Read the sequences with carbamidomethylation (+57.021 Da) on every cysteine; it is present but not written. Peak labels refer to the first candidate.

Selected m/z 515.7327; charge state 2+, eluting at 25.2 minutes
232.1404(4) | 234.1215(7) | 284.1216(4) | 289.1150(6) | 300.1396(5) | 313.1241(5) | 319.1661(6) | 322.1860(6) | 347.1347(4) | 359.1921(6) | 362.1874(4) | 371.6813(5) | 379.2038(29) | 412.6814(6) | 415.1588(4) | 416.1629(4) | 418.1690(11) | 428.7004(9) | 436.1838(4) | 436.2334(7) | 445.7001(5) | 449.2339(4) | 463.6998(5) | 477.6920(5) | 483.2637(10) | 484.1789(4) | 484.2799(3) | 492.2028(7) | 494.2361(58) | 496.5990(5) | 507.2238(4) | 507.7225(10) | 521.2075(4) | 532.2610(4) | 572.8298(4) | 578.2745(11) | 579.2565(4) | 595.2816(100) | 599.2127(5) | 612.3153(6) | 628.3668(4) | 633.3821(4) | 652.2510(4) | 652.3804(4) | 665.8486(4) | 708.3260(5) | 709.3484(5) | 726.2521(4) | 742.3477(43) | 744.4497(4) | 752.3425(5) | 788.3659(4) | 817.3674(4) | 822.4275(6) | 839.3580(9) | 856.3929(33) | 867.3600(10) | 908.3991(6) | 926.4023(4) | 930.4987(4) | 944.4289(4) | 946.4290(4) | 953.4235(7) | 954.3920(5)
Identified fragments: 322.1860 [y2 +FR], 379.2038 [y3 +G], 494.2361 [y4 +D], 595.2816 [y5 +T], 742.3477 [y6 +F], 371.6813 [y6++], 856.3929 [y7 +N], 428.7004 [y7++], 289.1150 [b3 +SSN], 436.1838 [b4 +F], 652.2510 [b6 +TD], 362.1874 [y3-NH3], 839.3580 [y7-NH3], 926.4023 [y8-NH3], 463.6998 [y8-NH3++], 418.1690 [b4-H2O], 507.2238 [p-NH3++]
Best hit: SSNFTDGFR (99%)
PTMs: none
Error: -0.7 ppm
Backbone bonds with an ion: 6 of 8
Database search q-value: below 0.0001
Taxon: Caulobacter vibrioides
Observed mass: 1029.451 Da
Stretches of unproven order: F8-R9

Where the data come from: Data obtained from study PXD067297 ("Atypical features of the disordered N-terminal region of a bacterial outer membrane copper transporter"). Taxon: Caulobacter vibrioides NA1000. Experimental condition: strain: NA1000; medium: PYE. Proteolysis: trypsin. Instrument = timsTOF Pro.